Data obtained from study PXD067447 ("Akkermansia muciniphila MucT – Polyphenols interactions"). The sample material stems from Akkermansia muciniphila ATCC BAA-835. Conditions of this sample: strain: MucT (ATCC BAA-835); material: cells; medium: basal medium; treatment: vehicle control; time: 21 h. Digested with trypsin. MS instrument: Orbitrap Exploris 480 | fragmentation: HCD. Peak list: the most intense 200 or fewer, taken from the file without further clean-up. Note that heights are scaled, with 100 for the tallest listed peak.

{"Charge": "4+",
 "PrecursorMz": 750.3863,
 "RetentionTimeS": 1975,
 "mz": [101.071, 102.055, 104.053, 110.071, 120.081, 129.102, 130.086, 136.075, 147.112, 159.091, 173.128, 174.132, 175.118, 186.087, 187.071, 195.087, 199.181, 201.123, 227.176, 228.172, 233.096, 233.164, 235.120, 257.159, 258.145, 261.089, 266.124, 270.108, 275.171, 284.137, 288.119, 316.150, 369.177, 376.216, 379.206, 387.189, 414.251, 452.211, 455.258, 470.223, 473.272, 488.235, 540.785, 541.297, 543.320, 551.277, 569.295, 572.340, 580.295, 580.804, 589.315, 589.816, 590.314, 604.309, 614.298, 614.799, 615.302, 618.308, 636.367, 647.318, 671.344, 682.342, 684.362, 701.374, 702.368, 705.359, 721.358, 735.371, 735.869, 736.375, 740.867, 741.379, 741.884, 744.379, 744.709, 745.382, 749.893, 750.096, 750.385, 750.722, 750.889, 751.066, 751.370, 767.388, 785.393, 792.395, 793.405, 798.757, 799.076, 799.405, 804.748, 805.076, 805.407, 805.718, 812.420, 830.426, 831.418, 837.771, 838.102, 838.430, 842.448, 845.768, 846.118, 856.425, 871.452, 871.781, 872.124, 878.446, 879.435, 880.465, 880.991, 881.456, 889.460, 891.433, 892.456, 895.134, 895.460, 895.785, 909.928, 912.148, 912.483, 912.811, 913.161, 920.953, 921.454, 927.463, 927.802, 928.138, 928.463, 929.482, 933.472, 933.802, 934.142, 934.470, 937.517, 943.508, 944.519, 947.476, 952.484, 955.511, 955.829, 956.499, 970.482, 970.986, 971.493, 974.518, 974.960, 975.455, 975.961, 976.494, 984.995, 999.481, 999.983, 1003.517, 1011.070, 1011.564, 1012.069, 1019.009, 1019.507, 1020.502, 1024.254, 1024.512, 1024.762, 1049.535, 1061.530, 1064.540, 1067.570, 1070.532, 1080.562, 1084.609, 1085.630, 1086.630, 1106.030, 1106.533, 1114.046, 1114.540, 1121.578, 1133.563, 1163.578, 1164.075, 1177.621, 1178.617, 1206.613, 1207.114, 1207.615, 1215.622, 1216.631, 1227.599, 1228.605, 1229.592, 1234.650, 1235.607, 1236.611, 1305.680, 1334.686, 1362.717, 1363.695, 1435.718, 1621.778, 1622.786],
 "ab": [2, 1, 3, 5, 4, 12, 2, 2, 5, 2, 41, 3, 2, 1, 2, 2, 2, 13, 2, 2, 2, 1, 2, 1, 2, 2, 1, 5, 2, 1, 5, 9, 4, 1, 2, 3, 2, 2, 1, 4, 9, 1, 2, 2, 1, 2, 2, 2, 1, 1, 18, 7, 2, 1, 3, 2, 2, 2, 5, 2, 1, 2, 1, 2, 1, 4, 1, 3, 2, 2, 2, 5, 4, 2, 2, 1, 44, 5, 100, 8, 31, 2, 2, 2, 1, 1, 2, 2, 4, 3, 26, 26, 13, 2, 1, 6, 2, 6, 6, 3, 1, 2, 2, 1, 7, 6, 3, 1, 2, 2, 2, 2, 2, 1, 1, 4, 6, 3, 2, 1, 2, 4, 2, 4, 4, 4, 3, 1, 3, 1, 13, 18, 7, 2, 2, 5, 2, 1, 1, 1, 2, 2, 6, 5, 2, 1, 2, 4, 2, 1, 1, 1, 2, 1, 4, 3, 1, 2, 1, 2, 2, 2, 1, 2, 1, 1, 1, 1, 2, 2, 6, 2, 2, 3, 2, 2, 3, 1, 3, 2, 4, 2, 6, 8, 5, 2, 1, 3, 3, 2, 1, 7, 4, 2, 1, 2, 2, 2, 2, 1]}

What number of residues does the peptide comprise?
27 amino acid residues.

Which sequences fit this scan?
SLDATVPYYRDALGLGEPHIEEVPTQK
Conf.: 99%

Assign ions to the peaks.
101.071 (Q immonium) | 102.055 (E immonium) | 110.071 (H immonium) | 129.102 (y1-H2O) | 130.086 (y1-NH3) | 136.075 (Y immonium) | 147.112 (y1) | 173.128 (a2) | 174.132 (a2 isotope) | 187.071 (int(DA)) | 201.123 (b2) | 235.120 (int(PH)) | 257.159 (y2-H2O) | 258.145 (y2-NH3) | 270.108 (int(DAT-H2O)) | 275.171 (y2) | 288.119 (int(DAT)) | 316.150 (b3) | 369.177 (b4-H2O) | 376.216 (y3) | 387.189 (b4) | 455.258 (y4-H2O) | 470.223 (b5-H2O) | 473.272 (y4) | 488.235 (b5) | 540.785 (y9^2) | 569.295 (b6-H2O) | 572.340 (y5) | 580.804 (y10-NH3^2) | 589.315 (y10^2) | 589.816 (y10^2 isotope) | 590.314 (y10^2 2nd isotope) | 682.342 (y12^2) | 684.362 (b7) | 701.374 (y6) | 705.359 (int(PHIEEV)) | 750.385 (parent^4) | 767.388 (y14^2) | 804.748 (y21^3) | 805.076 (y21^3 isotope) | 805.407 (y21^3 2nd isotope) | 812.420 (y7-H2O) | 830.426 (y7) | 837.771 (y22^3) | 838.102 (y22^3 isotope) | 838.430 (y22^3 2nd isotope) | 871.452 (y23^3) | 871.781 (y23^3 isotope) | 895.134 (y24^3) | 933.472 (y25^3) | 933.802 (y25^3 isotope) | 934.142 (y25^3 2nd isotope) | 934.470 (y25^3 3rd isotope) | 943.508 (y8) | 944.519 (y8 isotope) | 1080.562 (y9) | 1177.621 (y10) | 1178.617 (y10 isotope) | 1206.613 (y21^2) | 1207.114 (y21^2 isotope) | 1207.615 (y21^2 2nd isotope) | 1363.695 (y12)

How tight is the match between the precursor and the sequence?
We calculate m/z 750.3844, so the error is +2.6 ppm.

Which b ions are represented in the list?
b2, b3, b4, b5 and b7.